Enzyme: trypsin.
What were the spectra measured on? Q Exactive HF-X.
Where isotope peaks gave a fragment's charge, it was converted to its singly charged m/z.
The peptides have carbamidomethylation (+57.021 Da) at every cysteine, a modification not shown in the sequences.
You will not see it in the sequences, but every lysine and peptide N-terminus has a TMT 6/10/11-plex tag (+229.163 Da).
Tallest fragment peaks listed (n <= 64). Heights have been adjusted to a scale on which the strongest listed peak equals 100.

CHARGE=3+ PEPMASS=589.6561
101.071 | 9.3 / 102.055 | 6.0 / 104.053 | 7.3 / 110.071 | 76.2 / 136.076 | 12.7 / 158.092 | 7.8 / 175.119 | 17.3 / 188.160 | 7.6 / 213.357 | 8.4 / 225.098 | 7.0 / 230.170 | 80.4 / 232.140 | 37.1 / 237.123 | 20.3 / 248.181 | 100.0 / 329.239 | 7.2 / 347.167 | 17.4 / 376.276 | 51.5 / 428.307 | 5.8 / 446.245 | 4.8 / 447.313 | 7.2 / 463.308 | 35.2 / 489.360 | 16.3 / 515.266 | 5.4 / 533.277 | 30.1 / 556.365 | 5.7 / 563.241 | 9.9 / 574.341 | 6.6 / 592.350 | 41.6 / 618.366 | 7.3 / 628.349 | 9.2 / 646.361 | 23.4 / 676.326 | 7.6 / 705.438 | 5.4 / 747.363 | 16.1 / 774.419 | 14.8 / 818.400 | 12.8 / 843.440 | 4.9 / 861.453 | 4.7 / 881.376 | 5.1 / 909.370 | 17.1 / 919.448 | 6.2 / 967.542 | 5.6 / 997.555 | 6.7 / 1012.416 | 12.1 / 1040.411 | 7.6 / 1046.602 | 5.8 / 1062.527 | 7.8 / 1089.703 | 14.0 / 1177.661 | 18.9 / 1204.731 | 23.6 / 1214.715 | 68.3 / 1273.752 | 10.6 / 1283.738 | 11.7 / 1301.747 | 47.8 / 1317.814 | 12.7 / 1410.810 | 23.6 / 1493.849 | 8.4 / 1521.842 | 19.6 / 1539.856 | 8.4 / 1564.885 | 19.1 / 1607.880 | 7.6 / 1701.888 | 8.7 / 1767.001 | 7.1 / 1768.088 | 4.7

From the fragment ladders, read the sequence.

The neutral mass of the precursor (m/z 589.6561, 3+) is 1765.946 Da.

y ladder as read from the C-terminus, with water plus a proton (19.018) as the base:
y1 376.276: +357.258 = K(+229.16)
y2 463.308: +87.032 = S
y3 592.350: +129.042 = E
y4 705.438: +113.088 = L/I
Mass difference, last y ion to MH+: 1061.52 = an unassigned stretch

Here is the b series, read from the N-terminus and starting from a proton (1.007):
b2 446.245: +445.238 = a gap (could be D + T, or E + S, after taking off the terminal +229.16, in either order)
b3 533.277: +87.032 = S
b4 646.361: +113.084 = L/I
b5 774.419: +128.058 = Q
b6 861.453: +87.034 = S
b8 1062.527: +201.074 = a gap (could be N + S, in either order)

Combined: (445.238 Da)SLQS(201.074 Da)LESK. These steps give only the mass of each gap. I and L are not distinguished.

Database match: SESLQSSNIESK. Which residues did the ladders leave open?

- (tmt)-SE: calculated 445.238, observed 445.238
- SN: calculated 201.075, observed 201.074
Its calculated mass is 1765.946 Da, and the precursor gives 1765.946.

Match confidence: 99%
Fragment assignments: 101.071 (imm(Q)); 102.055 (imm(E)); 230.170 (intact tag); 376.276 (y1); 446.245 (b2); 463.308 (y2); 515.266 (b3-H2O); 533.277 (b3); 574.341 (y3-H2O); 592.350 (y3); 618.366 (a4); 628.349 (b4-H2O); 646.361 (b4); 705.438 (y4); 774.419 (b5); 843.440 (b6-H2O); 861.453 (b6); 1062.527 (b8)